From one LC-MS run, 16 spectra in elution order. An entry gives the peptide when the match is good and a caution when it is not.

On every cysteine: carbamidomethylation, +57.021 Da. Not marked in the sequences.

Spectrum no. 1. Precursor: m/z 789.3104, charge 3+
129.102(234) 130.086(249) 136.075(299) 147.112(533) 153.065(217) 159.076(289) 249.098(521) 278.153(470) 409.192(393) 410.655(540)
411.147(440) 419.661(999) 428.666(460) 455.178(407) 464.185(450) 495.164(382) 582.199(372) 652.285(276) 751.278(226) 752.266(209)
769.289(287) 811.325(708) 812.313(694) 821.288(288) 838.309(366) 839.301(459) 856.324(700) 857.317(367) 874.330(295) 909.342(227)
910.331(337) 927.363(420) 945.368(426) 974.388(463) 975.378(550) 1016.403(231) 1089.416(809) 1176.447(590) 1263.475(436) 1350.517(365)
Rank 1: QHMDSSTSAASSSNYCN[+0.9840]QMMK [possible] or QHMDSSTSAASSSN[+0.9840]YCNQMMK [possible]
Matched peaks (best match): 129.10 -> y1-H2O+, 130.09 -> y1-NH3+, 136.08 -> Imm-Y, 147.11 -> y1+, 159.08 -> SA internal, 249.10 -> b2-NH3+, 278.15 -> y2+, 409.19 -> y3+, 428.67 -> b8-H2O++, 464.19 -> b9-H2O++, 495.16 -> b4-NH3+, 582.20 -> b5-NH3+, 652.29 -> y5+, 769.29 -> b7-H2O+, 812.31 -> y6+, 856.32 -> b8-H2O+, 857.32 -> b8-NH3+, 874.33 -> b8+, 927.36 -> b9-H2O+, 945.37 -> b9+, 975.38 -> y7+, 1016.40 -> b10+, 1089.42 -> y8+, 1176.45 -> y9+, 1263.48 -> y10+, 1350.52 -> y11+

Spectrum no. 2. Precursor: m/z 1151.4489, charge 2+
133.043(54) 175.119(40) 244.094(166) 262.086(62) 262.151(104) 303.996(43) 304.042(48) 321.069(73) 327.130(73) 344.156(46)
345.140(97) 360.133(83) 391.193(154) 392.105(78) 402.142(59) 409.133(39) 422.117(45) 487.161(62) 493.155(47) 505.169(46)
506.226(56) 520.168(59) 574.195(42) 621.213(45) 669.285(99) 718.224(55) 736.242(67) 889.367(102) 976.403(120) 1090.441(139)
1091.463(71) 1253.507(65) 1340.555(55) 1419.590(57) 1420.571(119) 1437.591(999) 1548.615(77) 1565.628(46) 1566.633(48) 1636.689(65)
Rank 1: DQTCCAQPSYNSGYYDESR via the M+1 peak [confident]
Matched peaks: 133.04 -> Imm-C(cam), 175.12 -> y1+, 244.09 -> b2+, 262.09 -> TC internal, 262.15 -> y2+, 321.07 -> CC internal, 327.13 -> b3-H2O+, 345.14 -> b3+, 360.13 -> CAQ internal, 391.19 -> y3+, 392.11 -> CCA internal, 422.12 -> TCC internal, 487.16 -> b4-H2O+, 493.16 -> TCCA internal, 505.17 -> b4+, 506.23 -> y4+, 520.17 -> CCAQ internal, 669.29 -> y5+, 718.22 -> b6-H2O+, 736.24 -> b6+, 889.37 -> y7+, 976.40 -> y8+, 1090.44 -> y9+, 1253.51 -> y10+, 1340.56 -> y11+, 1419.59 -> y12-H2O+, 1420.57 -> y12-NH3+, 1437.59 -> y12+, 1548.62 -> y13-NH3+, 1636.69 -> y14+

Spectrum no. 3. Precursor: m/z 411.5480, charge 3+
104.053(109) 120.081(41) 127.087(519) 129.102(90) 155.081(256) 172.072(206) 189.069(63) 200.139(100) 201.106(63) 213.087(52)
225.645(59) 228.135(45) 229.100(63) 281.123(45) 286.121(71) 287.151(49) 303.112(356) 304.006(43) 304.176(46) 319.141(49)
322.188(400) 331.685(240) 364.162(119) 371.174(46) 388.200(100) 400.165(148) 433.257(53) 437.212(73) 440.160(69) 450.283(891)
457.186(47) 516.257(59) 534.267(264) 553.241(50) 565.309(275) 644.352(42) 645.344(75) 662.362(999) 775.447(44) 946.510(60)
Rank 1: GPMGNIPDFRK via the M+1 peak [confident]
Matched peaks: 104.05 -> Imm-M, 120.08 -> Imm-F, 127.09 -> a2+, 129.10 -> y1-H2O+, 155.08 -> b2+, 172.07 -> GN internal, 189.07 -> MG internal, 200.14 -> NI-CO internal, 201.11 -> PM-CO internal, 213.09 -> PD internal, 225.65 -> y3++, 228.14 -> NI internal, 229.10 -> PM internal, 286.12 -> b3+, 303.11 -> MGN internal, 304.18 -> FR internal, 331.69 -> y5++, 400.17 -> PMGN internal, 433.26 -> y3-NH3+, 440.16 -> b5-NH3+, 450.28 -> y3+, 457.19 -> b5+, 516.26 -> PDFR internal, 553.24 -> b6-NH3+, 565.31 -> y4+, 644.35 -> y5-H2O+, 662.36 -> y5+, 775.45 -> y6+, 946.51 -> y8+

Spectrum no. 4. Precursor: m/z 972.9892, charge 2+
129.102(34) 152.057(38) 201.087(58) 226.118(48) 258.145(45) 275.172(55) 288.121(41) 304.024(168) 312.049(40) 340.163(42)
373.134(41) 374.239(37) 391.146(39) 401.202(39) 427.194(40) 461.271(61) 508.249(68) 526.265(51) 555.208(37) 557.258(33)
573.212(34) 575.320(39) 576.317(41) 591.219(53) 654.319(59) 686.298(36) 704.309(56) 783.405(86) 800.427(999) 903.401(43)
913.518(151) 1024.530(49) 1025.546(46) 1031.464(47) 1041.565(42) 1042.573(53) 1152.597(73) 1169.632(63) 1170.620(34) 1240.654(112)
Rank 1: AESSTDLAQQIPQNSVQK via the M+1 peak [confident]
Matched peaks: 129.10 -> y1-H2O+, 201.09 -> b2+, 226.12 -> PQ internal, 258.15 -> y2-NH3+, 275.17 -> y2+, 288.12 -> b3+, 340.16 -> PQN internal, 374.24 -> y3+, 391.15 -> SSTD internal, 401.20 -> TDLA internal, 427.19 -> PQNS internal, 461.27 -> y4+, 526.27 -> PQNSV internal, 573.21 -> b6-H2O+, 575.32 -> y5+, 576.32 -> y10-H2O++, 591.22 -> b6+, 654.32 -> PQNSVQ internal, 686.30 -> b7-H2O+, 704.31 -> b7+, 783.41 -> y7-NH3+, 800.43 -> y7+, 903.40 -> b9+, 913.52 -> y8+, 1024.53 -> y9-NH3+, 1031.46 -> b10+, 1041.57 -> y9+, 1042.57 -> y9+ isotope, 1152.60 -> y10-NH3+, 1169.63 -> y10+, 1240.65 -> y11+

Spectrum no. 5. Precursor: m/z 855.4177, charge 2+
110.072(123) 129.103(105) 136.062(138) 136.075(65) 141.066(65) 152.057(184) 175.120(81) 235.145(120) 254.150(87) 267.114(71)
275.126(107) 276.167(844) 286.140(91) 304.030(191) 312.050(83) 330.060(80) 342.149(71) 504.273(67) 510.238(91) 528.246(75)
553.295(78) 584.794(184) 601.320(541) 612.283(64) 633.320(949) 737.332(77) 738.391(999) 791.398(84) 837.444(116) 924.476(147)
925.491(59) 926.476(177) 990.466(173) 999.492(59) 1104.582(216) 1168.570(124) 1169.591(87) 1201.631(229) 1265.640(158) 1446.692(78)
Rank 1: ASIGDPPM[+15.9949]SVPHLDTR via the M+1 peak [probable]
Matched peaks: 110.07 -> Imm-H, 141.07 -> b2-H2O+, 175.12 -> y1+, 254.15 -> b3-H2O+, 276.17 -> y2+, 286.14 -> IGD internal, 342.15 -> PPM[+15.9949] internal, 504.27 -> y4+, 528.25 -> PPM[+15.9949]SV internal, 584.79 -> y10++, 601.32 -> y11-CH4SO++, 633.32 -> y11++, 738.39 -> y6+, 837.44 -> y7+, 924.48 -> y8+, 1104.58 -> y10-CH4SO+, 1168.57 -> y10+, 1201.63 -> y11-CH4SO+, 1265.64 -> y11+

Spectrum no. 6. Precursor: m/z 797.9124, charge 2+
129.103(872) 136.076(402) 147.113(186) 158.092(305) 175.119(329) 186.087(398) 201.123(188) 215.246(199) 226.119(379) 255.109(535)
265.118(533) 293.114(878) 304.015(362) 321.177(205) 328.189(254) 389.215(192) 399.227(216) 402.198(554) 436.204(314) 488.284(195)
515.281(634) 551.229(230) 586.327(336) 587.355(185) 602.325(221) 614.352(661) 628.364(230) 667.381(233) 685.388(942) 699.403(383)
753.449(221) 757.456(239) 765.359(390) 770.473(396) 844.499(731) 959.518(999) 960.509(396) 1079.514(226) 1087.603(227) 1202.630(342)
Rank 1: YEVDKDSGLVVVDR via the M+1 peak [confident]
Matched peaks: 136.08 -> Imm-Y, 158.09 -> y1-NH3+, 175.12 -> y1+, 265.12 -> a2+, 293.11 -> b2+, 389.22 -> y3+, 488.28 -> y4+, 587.36 -> y5+, 757.46 -> y7+, 844.50 -> y8+, 959.52 -> y9+, 1087.60 -> y10+, 1202.63 -> y11+

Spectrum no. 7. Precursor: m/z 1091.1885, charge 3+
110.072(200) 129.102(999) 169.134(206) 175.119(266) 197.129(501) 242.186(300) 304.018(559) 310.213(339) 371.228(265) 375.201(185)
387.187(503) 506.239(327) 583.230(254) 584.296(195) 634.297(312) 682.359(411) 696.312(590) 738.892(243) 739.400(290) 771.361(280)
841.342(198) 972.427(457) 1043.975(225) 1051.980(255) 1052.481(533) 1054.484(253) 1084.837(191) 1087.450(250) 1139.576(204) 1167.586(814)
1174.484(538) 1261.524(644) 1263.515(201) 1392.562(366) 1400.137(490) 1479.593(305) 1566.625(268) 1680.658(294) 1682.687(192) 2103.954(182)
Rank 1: IKETPSTCHIPVIINSSMSSDSNHQMAER via the M+2 peak [probable] or IKETPSTCHIPVIIN[+0.9840]SSMSSDSNHQMAER via the M+1 peak [unlikely]
Matched peaks (best match): 110.07 -> Imm-H, 169.13 -> PV-CO internal, 175.12 -> y1+, 197.13 -> PV internal, 242.19 -> b2+, 310.21 -> IPV internal, 371.23 -> b3+, 375.20 -> y3+, 387.19 -> TPST internal, 506.24 -> y4+, 583.23 -> PSTCH internal, 584.30 -> b10++, 634.30 -> y5+, 682.36 -> b12++, 696.31 -> PSTCHI internal, 738.89 -> b13++, 739.40 -> b7-H2O+, 771.36 -> y6+, 972.43 -> y8+, 1051.98 -> y19++, 1052.48 -> y19++ isotope, 1054.48 -> b9+, 1084.84 -> p-NH3+++, 1087.45 -> y9+, 1167.59 -> b10+, 1174.48 -> y10+, 1261.52 -> y11+, 1392.56 -> y12+, 1479.59 -> y13+, 1566.63 -> y14+, 1680.66 -> y15+

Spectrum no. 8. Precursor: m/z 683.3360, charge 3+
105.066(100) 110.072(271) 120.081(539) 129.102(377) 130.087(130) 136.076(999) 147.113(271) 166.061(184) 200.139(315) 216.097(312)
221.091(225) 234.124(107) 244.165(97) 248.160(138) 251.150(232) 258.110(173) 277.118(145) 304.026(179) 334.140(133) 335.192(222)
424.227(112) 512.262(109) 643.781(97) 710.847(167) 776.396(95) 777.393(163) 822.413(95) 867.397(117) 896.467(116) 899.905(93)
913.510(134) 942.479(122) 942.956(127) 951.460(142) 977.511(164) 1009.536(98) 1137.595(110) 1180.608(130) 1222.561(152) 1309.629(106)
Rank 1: YGFEIQETKEDTSAISTK via the M+1 peak [confident]
Matched peaks: 120.08 -> Imm-F, 129.10 -> y1-H2O+, 130.09 -> y1-NH3+, 136.08 -> Imm-Y, 147.11 -> y1+, 221.09 -> b2+, 248.16 -> y2+, 258.11 -> QE internal, 277.12 -> FE internal, 334.14 -> GFE internal, 335.19 -> y3+, 710.85 -> y13-NH3++, 822.41 -> y8+, 867.40 -> b7+, 942.48 -> y17++, 951.46 -> y9+, 1180.61 -> y11+, 1309.63 -> y12+

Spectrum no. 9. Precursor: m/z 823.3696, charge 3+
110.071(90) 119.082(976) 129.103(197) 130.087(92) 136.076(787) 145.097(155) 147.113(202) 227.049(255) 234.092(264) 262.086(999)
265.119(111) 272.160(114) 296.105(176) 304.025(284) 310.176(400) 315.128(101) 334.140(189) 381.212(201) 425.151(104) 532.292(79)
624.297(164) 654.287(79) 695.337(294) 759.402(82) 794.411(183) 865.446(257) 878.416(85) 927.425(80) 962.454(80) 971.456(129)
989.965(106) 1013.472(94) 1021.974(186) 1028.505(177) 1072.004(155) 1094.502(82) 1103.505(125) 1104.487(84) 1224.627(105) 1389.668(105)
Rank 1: TCYTADATGHTM[+15.9949]LYAVANEAYK via the M+1 peak [confident]
Matched peaks: 110.07 -> Imm-H, 129.10 -> y1-H2O+, 130.09 -> y1-NH3+, 136.08 -> Imm-Y, 147.11 -> y1+, 234.09 -> a2+, 262.09 -> b2+, 265.12 -> YT internal, 310.18 -> y2+, 315.13 -> ANE internal, 381.21 -> y3+, 425.15 -> b3+, 624.30 -> y5+, 695.34 -> y6+, 794.41 -> y7+, 865.45 -> y8+, 878.42 -> y16++, 927.43 -> y17-NH3++, 962.45 -> y18-H2O++, 971.46 -> y18++, 1013.47 -> y19-NH3++, 1021.97 -> y19++, 1028.51 -> y9+, 1094.50 -> y20-H2O++, 1103.51 -> y20++, 1224.63 -> y11-CH4SO+, 1389.67 -> y12+

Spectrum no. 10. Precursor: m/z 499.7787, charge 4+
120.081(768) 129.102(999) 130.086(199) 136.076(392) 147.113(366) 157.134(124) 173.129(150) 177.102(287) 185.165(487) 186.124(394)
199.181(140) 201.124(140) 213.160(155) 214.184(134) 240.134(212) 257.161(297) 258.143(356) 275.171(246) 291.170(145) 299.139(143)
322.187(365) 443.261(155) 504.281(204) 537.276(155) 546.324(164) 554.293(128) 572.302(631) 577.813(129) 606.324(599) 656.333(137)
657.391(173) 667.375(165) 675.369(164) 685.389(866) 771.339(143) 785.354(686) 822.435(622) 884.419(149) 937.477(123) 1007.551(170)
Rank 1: KQSVELVGFGKFETAVQK via the M+1 peak [confident]
Matched peaks: 120.08 -> b2-H2O++, 129.10 -> y1-H2O+, 130.09 -> y1-NH3+, 147.11 -> y1+, 185.17 -> LV-CO internal, 186.12 -> GK internal, 213.16 -> LV internal, 240.13 -> b2-NH3+, 257.16 -> b2+, 258.14 -> y2-NH3+, 275.17 -> y2+, 443.26 -> b4+, 504.28 -> y9++, 546.32 -> y5+, 554.29 -> b5-H2O+, 572.30 -> b5+, 577.81 -> y10++, 606.32 -> y11++, 657.39 -> a6+, 667.38 -> b6-H2O+, 675.37 -> y6+, 685.39 -> b6+, 822.44 -> y7+, 1007.55 -> y9+

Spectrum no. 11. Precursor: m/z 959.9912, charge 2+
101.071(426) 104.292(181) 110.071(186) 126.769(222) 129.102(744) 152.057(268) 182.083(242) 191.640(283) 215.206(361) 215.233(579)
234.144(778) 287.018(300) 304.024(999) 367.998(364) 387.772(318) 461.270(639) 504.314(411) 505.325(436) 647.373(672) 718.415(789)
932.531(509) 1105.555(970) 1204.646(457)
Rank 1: IAQGGDTAVCNLASVNLSK via the M+1 peak [probable]
Matched peaks: 101.07 -> Imm-Q, 129.10 -> y1-H2O+, 234.14 -> y2+, 461.27 -> y4+, 647.37 -> y6+, 718.42 -> y7+, 1105.56 -> y10+, 1204.65 -> y11+

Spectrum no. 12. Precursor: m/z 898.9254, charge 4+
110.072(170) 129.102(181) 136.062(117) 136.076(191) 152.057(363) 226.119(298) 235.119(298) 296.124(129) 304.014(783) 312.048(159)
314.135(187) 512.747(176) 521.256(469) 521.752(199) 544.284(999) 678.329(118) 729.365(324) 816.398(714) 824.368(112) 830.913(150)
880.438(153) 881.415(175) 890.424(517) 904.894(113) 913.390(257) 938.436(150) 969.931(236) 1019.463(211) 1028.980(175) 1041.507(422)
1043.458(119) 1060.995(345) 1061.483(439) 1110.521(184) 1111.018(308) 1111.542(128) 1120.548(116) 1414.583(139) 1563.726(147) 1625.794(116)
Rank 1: YQAGHEDEIM[+15.9949]AQEVAHIVTVPTDPQSGQPSGQR via the M+1 peak [probable]
Matched peaks: 110.07 -> Imm-H, 136.08 -> Imm-Y, 226.12 -> PQ internal, 296.12 -> PTD-H2O internal, 314.14 -> PTD internal, 512.75 -> y10-NH3++, 521.26 -> y10++, 544.28 -> y5+, 729.37 -> y7+, 816.40 -> y8+, 904.89 -> b16-NH3++, 913.39 -> b16++, 969.93 -> b17++, 1019.46 -> b18++, 1041.51 -> y10+, 1043.46 -> b9+, 1061.00 -> b19-H2O++, 1061.48 -> b19-NH3++, 1110.52 -> b20-H2O++, 1111.02 -> b20-NH3++

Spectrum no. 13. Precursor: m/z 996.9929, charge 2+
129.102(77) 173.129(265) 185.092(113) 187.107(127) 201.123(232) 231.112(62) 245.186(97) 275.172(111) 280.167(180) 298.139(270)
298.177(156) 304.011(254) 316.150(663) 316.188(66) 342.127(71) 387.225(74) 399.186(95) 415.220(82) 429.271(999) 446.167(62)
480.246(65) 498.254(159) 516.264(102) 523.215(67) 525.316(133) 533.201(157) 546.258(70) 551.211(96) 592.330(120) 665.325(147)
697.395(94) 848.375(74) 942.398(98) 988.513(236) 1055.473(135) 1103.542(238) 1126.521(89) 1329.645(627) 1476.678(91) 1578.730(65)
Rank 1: SIDVTFPEN[+0.9840]YQATHLAGK via the M+1 peak [probable]
Matched peaks: 129.10 -> y1-H2O+, 173.13 -> a2+, 187.11 -> y2-NH3+, 201.12 -> b2+, 275.17 -> y3+, 298.14 -> b3-H2O+, 316.15 -> b3+, 342.13 -> PEN[+0.9840] internal, 387.23 -> a4+, 415.22 -> b4+, 498.25 -> b5-H2O+, 516.26 -> b5+, 525.32 -> y5+, 665.33 -> y12++, 697.40 -> y7+, 988.51 -> y9+, 1103.54 -> y10+, 1329.65 -> y12+

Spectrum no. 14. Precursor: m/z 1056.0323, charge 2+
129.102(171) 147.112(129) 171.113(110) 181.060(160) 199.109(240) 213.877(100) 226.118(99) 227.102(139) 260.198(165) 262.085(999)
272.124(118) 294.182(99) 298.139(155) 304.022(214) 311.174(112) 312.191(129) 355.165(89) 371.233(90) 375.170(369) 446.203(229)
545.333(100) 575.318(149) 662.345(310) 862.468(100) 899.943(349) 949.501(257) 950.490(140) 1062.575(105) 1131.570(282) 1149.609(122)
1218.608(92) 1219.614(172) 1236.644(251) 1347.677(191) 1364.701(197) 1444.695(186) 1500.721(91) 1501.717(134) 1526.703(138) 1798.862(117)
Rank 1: NM[+15.9949]IANSVQSSISSLSSNNLK via the M+1 peak [confident]
Matched peaks: 129.10 -> y1-H2O+, 147.11 -> y1+, 260.20 -> y2+, 262.09 -> b2+, 311.17 -> b3-CH4SO+, 375.17 -> b3+, 446.20 -> b4+, 575.32 -> y5+, 662.35 -> y6+, 862.47 -> y8+, 949.50 -> y9+, 1062.58 -> y10+, 1149.61 -> y11+, 1219.61 -> y12-NH3+, 1236.64 -> y12+, 1347.68 -> y13-NH3+, 1364.70 -> y13+

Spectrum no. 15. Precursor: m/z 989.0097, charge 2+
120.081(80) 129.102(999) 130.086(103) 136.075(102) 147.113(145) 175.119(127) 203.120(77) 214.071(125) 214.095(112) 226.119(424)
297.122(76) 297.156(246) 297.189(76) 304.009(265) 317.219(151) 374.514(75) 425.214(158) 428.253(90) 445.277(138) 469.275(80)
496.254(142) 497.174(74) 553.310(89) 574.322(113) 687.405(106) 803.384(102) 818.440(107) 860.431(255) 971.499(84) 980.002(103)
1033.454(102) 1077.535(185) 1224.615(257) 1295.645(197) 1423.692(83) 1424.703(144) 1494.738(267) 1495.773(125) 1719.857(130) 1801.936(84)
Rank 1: GAKPQAQAFCVMIEQGLK via the M+1 peak [confident]
Matched peaks: 120.08 -> Imm-F, 129.10 -> y1-H2O+, 130.09 -> y1-NH3+, 147.11 -> y1+, 226.12 -> PQ internal, 297.16 -> PQA internal, 317.22 -> y3+, 425.21 -> PQAQ internal, 428.25 -> y4-NH3+, 445.28 -> y4+, 496.25 -> PQAQA internal, 553.31 -> b6+, 574.32 -> y5+, 687.41 -> y6+, 803.38 -> y14-NH3++, 818.44 -> y7+, 860.43 -> y15++, 980.00 -> p-NH3++, 1077.54 -> y9+, 1224.62 -> y10+, 1295.65 -> y11+, 1423.69 -> y12+, 1424.70 -> y12+ isotope, 1494.74 -> y13+, 1719.86 -> y15+

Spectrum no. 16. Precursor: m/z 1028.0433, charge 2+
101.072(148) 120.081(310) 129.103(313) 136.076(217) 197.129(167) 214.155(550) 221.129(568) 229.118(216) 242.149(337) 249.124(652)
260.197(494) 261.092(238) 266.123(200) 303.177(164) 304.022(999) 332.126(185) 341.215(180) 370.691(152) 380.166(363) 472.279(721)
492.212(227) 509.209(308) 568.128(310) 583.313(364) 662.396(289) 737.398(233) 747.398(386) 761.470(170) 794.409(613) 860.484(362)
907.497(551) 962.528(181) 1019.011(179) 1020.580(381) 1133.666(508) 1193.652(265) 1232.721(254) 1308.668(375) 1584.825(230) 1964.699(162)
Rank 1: TFMEAQNVLIIGHQPDLK via the M+1 peak [confident]
Matched peaks: 101.07 -> Imm-Q, 120.08 -> Imm-F, 129.10 -> y1-H2O+, 221.13 -> a2+, 229.12 -> DL internal, 249.12 -> b2+, 260.20 -> y2+, 261.09 -> ME internal, 266.12 -> HQ internal, 332.13 -> MEA internal, 380.17 -> b3+, 472.28 -> y4+, 509.21 -> b4+, 583.31 -> y5-NH3+, 737.40 -> y6+, 794.41 -> y7+, 907.50 -> y8+, 1019.01 -> p-NH3++, 1020.58 -> y9+, 1133.67 -> y10+, 1232.72 -> y11+

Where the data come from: The sample originates from Helicobacter cinaedi CCUG 18818 = ATCC BAA-847. Recorded for this sample: strain: ATCC BAA-847. Cleavage enzyme: trypsin. Mass spectrometer: Q Exactive HF.